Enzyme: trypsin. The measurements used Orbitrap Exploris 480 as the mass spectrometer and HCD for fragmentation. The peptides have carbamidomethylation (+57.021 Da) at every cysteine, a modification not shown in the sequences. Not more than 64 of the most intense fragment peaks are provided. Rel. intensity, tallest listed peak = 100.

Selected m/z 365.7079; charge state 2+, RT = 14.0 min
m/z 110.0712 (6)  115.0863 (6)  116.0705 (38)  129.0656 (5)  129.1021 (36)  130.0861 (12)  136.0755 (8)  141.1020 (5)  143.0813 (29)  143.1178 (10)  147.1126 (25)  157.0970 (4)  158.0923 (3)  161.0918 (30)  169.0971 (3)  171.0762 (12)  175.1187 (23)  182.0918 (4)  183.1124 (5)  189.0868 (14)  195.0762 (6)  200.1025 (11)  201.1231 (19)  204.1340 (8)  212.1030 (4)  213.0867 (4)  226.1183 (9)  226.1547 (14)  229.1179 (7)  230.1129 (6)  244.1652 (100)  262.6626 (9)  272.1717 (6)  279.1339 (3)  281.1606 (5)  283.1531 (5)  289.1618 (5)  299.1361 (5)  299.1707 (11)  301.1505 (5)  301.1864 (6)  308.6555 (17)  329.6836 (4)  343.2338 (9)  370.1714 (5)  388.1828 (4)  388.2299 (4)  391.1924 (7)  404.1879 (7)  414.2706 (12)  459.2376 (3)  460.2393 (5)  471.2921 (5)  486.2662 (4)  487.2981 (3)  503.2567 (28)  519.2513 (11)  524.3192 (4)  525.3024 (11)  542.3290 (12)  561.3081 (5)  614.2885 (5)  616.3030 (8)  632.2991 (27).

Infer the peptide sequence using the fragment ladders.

Taking the precursor at m/z 365.7079 with its charge of 2+, we get a neutral mass of 729.401 Da.

y series, reading in from the C-terminus, initial value water plus a proton (19.018):
y1 147.1126: +128.0948 = K
y2 244.1652: +97.0526 = P
y3 343.2338: +99.0686 = V
y4 414.2706: +71.0368 = A
y5 542.3290: +128.0584 = Q
From the final y ion to the whole peptide (MH+): 188.08 = a gap that may be G + M, or S + T (this step gives no order)

With a proton (1.007) as the starting point, the b ladder from the N-terminus reads:
b2 189.0868: +188.0795 = a gap that may be G + M, or S + T (this step gives no order)
b4 388.1828: +199.0960 = a gap that may be A + Q (this step gives no order)
Final b -> MH+ less water: 324.22 = unidentified residues

Reading, N- to C-terminus: [188.0795]QAVPK (unresolved stretches are given as masses).

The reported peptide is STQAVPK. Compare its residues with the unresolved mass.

188.0795: ST, 188.080 by calculation
The peptide's calculated mass is 729.402 Da.

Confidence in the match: 0.99
Matched peaks:
ion	m/z
y1	147.1126
y2	244.1652
y3	343.2338
y4	414.2706
y5	542.3290
b2	189.0868
b4	388.1828
y1-H2O	129.1021
y1-NH3	130.0861
y2-H2O	226.1547
y5-NH3	525.3024
b2-H2O	171.0762
b3-H2O	299.1361
b4-H2O	370.1714
a2	161.0918
internal QAV	299.1707
internal TQA	301.1505